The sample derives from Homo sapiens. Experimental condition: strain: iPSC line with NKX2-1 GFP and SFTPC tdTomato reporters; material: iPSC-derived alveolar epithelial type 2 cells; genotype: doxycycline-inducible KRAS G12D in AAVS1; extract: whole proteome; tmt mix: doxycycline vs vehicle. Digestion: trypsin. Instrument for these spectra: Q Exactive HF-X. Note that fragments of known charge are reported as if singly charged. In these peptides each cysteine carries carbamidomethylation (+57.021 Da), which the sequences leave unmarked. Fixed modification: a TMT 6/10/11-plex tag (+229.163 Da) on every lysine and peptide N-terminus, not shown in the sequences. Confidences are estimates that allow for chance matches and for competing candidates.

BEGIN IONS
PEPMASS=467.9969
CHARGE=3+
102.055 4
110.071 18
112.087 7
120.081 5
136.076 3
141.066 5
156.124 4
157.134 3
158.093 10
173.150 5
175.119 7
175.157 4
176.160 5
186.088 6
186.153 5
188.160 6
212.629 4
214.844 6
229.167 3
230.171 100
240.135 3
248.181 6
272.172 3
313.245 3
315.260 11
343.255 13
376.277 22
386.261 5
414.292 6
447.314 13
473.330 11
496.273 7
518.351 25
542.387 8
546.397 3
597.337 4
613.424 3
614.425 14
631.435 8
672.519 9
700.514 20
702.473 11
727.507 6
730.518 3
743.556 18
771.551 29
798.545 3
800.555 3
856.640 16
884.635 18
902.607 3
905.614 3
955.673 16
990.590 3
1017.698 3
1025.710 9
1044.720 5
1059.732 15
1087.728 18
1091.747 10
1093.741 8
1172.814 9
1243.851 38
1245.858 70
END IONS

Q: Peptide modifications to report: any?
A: No reportable modification.

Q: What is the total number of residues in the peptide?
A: A total of 7 residues.

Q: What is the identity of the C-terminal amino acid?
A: K (lysine).

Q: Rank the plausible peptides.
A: IKAIAAK [almost certain, 99%]

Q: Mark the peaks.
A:
y1+ 376.277
y2+ 447.314
y3+ 518.351
y4+ 631.435
y5+ 702.473
y6+ 1059.732
b1+ 343.255
b2+ 700.514
b3+ 771.551
b4+ 884.635
b5+ 955.673
y4-H2O+ 613.424
a1+ 315.260
a2+ 672.519
a3+ 743.556
a4+ 856.640
internal KAI 542.387
cleaved tag 230.171

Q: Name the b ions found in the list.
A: b1, b2, b3, b4 and b5.

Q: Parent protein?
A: Aldo-keto reductase family 1 member B1 (AKR1B1, P15121), residues 234 to 240.

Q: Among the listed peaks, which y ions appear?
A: y1, y2, y3, y4, y5 and y6.